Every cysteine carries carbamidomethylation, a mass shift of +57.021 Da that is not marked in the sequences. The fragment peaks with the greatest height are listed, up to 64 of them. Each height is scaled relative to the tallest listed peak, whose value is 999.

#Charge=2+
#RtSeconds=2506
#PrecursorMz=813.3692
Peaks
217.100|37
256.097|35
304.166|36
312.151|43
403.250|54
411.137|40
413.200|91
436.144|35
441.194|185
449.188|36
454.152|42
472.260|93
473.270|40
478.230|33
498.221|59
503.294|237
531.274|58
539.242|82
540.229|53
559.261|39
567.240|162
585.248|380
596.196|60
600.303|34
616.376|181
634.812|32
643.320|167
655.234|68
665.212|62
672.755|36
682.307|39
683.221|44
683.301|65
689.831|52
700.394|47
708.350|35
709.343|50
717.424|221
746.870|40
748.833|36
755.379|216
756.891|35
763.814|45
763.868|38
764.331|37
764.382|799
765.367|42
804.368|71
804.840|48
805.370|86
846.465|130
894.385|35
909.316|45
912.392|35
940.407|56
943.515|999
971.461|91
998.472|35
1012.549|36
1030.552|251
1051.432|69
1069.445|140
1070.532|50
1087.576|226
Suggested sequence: LES[+79.9663]EGSPETLTNLR (very strong)
Theoretical neutral mass: 1624.7345 Da
Precursor error: -6.6 ppm
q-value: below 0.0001
Species: Homo sapiens
Interpreted peaks:
mz,ion
503.294,y4
616.376,y5 +L
717.424,y6 +T
846.465,y7 +E
943.515,y8 +P
472.260,y8^2
1030.552,y9 +S
1087.576,y10 +G
596.196,b5
683.221,b6 +S
909.316,b8 +PE
700.394,y6-17
1012.549,y9-18
1070.532,y10-17
600.303,y11-17^2
643.320,y12-98^2
683.301,y12-18^2
312.151,b3-98
441.194,b4-98
498.221,b5-98
585.248,b6-98
665.212,b6-18
682.307,b7-98
912.392,b9-98
655.234,a6
764.382,precursor-98^2
804.368,precursor-18^2

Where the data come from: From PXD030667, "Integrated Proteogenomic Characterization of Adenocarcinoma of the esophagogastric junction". Sample source (organism): Homo sapiens. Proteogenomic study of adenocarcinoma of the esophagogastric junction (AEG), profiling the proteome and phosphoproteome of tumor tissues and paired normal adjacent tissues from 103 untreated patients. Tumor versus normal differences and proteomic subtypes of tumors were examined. Digestion: trypsin. Measured on autoflex.